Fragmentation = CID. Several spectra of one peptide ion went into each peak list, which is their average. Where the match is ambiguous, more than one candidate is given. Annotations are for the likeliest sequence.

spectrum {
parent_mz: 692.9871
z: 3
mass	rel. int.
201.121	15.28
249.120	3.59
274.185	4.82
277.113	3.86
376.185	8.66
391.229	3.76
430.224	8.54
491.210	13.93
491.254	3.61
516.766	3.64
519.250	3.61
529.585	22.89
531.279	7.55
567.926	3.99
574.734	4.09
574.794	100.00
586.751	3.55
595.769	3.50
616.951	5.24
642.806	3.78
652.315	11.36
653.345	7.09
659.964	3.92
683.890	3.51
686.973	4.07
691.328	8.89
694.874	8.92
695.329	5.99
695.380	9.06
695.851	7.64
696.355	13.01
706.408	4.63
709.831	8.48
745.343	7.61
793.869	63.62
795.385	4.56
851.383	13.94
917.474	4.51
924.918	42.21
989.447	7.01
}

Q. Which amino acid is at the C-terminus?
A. Arginine [R].

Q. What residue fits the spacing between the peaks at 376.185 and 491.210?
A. Difference 115.025, in line with aspartate (D) (residue mass 115.027).

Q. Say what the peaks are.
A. [(274.19, "y2 +VR"), (430.22, "y8++"), (595.77, "y11++ +TDD"), (652.32, "y12++ +L"), (709.83, "y13++ +D"), (745.34, "y14++ +A"), (793.87, "y15++ +P"), (851.38, "y16++ +D"), (567.93, "y16+++"), (924.92, "y17++ +F"), (616.95, "y17+++"), (989.45, "y18++ +E"), (659.96, "y18+++"), (376.19, "b3 +VEF"), (491.21, "b4 +D"), (201.12, "a2"), (686.97, "prec-H2O+++"), (249.12, "int EF-CO"), (277.11, "int EF")]

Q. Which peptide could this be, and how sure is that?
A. VEFDPADLTDDGRGEGEVR
ID confidence: confident